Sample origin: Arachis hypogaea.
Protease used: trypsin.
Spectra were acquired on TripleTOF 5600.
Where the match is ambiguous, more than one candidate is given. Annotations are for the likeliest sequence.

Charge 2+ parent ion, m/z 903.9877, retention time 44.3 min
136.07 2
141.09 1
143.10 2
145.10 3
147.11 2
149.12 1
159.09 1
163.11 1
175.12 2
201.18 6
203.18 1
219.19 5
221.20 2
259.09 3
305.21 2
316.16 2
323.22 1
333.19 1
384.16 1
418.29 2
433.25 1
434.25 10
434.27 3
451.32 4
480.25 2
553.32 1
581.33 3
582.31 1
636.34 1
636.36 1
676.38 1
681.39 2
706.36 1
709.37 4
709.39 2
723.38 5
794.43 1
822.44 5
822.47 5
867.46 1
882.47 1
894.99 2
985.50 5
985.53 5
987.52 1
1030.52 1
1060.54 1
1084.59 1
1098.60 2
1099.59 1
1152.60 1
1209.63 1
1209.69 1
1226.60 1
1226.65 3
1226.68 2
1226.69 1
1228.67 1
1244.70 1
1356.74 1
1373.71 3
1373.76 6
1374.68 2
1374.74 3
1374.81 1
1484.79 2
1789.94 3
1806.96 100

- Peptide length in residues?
  13 residues in total.

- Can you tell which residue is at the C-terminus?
  R = arginine.

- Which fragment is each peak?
  136.07 (imm(Y)), 175.12 (y1), 316.16 (y3-NH3), 333.19 (y3), 434.25 (b1), 480.25 (y4), 553.32 (a2), 581.33 (b2), 636.34 (y6), 681.39 (a3), 706.36 (y7-NH3), 709.39 (b3), 723.38 (y7), 822.44 (y8), 822.47 (b4), 894.99 (p-H2O 2+), 985.50 (y9), 985.53 (b5), 1084.59 (b6), 1098.60 (y10), 1209.63 (y11-NH3), 1226.65 (y11), 1228.67 (b8), 1373.71 (y12)

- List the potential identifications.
    [iTRAQ8plex]-EFQLYVSGVFTGR, 99%

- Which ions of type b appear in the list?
  b1, b2, b3, b4, b5, b6 and b8.